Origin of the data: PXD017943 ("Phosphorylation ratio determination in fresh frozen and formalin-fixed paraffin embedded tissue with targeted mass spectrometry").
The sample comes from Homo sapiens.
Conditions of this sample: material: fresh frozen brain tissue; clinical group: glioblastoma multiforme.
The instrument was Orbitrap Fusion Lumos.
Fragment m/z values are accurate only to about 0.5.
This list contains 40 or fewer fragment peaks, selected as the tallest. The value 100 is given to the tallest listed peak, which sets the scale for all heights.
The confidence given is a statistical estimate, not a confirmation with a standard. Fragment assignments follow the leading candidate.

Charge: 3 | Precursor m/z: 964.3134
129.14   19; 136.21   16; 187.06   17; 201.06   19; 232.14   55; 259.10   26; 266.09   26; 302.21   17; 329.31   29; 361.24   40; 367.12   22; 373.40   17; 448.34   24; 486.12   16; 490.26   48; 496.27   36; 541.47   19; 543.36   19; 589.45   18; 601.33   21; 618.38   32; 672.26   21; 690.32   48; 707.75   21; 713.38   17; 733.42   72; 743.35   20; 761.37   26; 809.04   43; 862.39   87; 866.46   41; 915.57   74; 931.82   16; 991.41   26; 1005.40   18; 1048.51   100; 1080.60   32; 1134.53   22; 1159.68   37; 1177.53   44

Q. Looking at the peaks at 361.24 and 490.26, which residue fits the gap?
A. They sit 129.02 apart, and that matches glutamate (E) (residue mass 129.04).

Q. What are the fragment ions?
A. {"y2": 232.14, "b3": 302.21, "y3": 361.24, "y6^2+": 367.12, "b5-98": 486.12, "y4": 490.26, "y8^2+": 496.27, "y10^2+": 589.45, "y5-17": 601.33, "y5": 618.38, "b12-18^2+": 672.26, "b7-98": 690.32, "y6": 733.42, "b8-98": 761.37, "b15-98^2+": 809.04, "y7": 862.39, "prec-98^3+": 931.82, "y8": 991.41, "b10-98": 1005.40, "y9": 1048.51, "b11-98": 1134.53, "y10": 1177.53}

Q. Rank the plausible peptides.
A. DGES(ph)DGFADEEES(ph)GEEGEEDQEEGR [0.99]

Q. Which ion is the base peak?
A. Assignment for m/z 1048.51: y9, i.e. the last 9 residues (GEEDQEEGR), charge 1+.

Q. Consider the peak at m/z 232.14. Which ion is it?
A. For m/z 232.14, the assignment is y2: the last 2 residues (GR), charge 1+.

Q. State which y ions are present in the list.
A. y2, y3, y4, y5, y6, y7, y8, y9 and y10.

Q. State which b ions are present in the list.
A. b3.